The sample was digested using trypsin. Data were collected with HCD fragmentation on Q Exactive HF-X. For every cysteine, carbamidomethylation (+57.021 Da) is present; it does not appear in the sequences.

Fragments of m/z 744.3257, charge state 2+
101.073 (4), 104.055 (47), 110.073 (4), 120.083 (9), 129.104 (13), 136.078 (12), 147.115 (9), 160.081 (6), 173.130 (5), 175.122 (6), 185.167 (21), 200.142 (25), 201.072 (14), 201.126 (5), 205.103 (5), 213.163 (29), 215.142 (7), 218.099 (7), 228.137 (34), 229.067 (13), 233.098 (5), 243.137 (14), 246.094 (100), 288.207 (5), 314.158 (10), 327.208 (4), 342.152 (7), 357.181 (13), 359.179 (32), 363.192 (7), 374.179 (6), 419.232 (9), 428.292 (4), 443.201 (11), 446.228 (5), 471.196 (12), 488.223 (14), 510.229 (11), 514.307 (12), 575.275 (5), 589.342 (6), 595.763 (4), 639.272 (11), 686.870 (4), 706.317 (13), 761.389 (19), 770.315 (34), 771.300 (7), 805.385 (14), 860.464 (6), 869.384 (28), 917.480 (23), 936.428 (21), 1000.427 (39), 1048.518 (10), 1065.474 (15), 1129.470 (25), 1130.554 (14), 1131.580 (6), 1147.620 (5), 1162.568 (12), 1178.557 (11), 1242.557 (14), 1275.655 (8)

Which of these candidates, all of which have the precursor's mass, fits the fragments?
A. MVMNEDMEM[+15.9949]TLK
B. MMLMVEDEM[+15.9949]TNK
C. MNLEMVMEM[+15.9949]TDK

Final answer: C, MNLEMVMEM[+15.9949]TDK. The b and y ion matches total 1 for A, 1 for B and 12 for C.

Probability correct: 99%
Annotated peaks:
imm(M): 104.06
y(1)-H2O: 129.10
y(1): 147.12
internal-NL-CO: 200.14
internal-LE-CO: 215.14
a(2): 218.10
internal-NL: 228.14
b(2)-NH3: 229.07
internal-LE: 243.14
b(2): 246.09
b(3)-NH3: 342.15
internal-NLE: 357.18
b(3): 359.18
y(3): 363.19
internal-LEM: 374.18
y(4)-CH4SO: 446.23
b(4)-NH3: 471.20
b(4): 488.22
y(4): 510.23
y(5)-CH4SO: 575.28
y(5): 639.27
y(6)-CH4SO: 706.32
y(6): 770.32
y(7)-CH4SO: 805.39
y(7): 869.38
y(8)-CH4SO: 936.43
y(8): 1000.43
y(9)-CH4SO: 1065.47
y(9): 1129.47
y(10)-CH4SO: 1178.56
y(10): 1242.56
Further peaks fit a co-eluting peptide: IVINMGVGDAVSNAK [z=2] - b(2) 213.16, y(4) 419.23, y(6) 589.34, y(8) 761.39, y(9) 860.46, y(10) 917.48, y(11) 1048.52, y(12) 1162.57, y(13) 1275.66